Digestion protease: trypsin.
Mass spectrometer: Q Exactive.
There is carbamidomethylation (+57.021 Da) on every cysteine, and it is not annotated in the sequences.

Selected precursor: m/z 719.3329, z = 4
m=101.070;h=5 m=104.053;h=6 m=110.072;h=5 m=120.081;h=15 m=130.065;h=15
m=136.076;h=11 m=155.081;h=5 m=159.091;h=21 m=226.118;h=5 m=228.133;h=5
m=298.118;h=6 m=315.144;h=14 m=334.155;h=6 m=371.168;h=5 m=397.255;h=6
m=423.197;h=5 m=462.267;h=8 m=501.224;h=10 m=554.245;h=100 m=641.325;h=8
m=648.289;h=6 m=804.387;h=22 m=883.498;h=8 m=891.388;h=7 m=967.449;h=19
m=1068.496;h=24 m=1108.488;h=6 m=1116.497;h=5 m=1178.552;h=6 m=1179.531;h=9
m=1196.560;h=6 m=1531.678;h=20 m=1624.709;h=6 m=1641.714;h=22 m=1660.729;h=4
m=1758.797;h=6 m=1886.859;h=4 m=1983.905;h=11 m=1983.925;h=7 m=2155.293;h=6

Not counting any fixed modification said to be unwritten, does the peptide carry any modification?
No.

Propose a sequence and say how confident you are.
* WQWFWGPGAVQGFMQTYYEDHLK	near certain

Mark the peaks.
y8: 1068.496
y6: 804.387
y13-H2O: 1641.714
immonium W: 159.091
y12: 1531.678
y7: 967.449
immonium F: 120.081
b2: 315.144
immonium Y: 136.076
b3: 501.224
y9-NH3: 1179.531
y5: 641.325
b6: 891.388
y17: 1983.925
y14: 1758.797
b2-NH3: 298.118
y9-H2O: 1178.552
immonium M: 104.053
b4: 648.289
internal WF: 334.155
y3: 397.255
y9: 1196.560
immonium H: 110.072
b9: 1116.497
immonium Q: 101.070
internal GP: 155.081
internal VQ: 228.133
internal PGA: 226.118
b14-H2O: 1660.729
y16: 1886.859

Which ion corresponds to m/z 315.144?
mz=315.144; ion=b2; description=the first 2 residues (WQ), charge 1+

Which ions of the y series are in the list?
y3, y5, y6, y7, y8, y9, y12, y14, y16 and y17.

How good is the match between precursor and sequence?
The computed m/z is 719.3338; the error is therefore -1.2 ppm.

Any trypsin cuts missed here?
No.